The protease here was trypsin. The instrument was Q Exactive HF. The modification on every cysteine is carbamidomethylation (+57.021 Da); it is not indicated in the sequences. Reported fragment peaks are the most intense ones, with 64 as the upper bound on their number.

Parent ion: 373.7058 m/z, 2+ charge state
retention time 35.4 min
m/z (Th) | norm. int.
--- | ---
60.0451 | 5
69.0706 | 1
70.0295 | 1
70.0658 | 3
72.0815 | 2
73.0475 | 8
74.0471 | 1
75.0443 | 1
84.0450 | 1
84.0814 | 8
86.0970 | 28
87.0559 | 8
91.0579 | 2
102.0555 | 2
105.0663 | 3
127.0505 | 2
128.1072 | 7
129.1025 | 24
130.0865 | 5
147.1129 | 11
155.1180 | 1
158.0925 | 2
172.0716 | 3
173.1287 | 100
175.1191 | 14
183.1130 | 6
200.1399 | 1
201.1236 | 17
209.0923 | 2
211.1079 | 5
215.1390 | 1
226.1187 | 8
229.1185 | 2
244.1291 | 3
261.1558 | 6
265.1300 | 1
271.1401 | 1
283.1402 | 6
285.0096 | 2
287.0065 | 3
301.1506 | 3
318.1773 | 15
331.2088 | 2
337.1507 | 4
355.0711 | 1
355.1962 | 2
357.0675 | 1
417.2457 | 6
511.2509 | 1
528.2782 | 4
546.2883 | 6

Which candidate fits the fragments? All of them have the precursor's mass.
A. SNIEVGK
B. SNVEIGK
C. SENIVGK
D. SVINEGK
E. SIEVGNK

It is E, SIEVGNK. For the b and y ions, the match counts are 1 for A, 2 for B, 1 for C, 1 for D and 6 for E.

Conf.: near certain
Peak annotations: {"173.1287": "a2", "86.0970": "Imm-L/I", "129.1025": "y1-H2O", "201.1236": "b2", "318.1773": "y3", "147.1129": "y1", "84.0814": "Imm-K-NH3", "87.0559": "Imm-N", "183.1130": "b2-H2O", "261.1558": "y2", "417.2457": "y4", "546.2883": "y5", "60.0451": "a1", "211.1079": "internal EV-H2O", "130.0865": "y1-NH3", "528.2782": "y5-H2O", "244.1291": "y2-NH3", "172.0716": "internal GN", "301.1506": "y3-NH3", "72.0815": "Imm-V", "102.0555": "Imm-E", "229.1185": "internal EV", "84.0450": "Imm-E-H2O", "271.1401": "internal VGN"}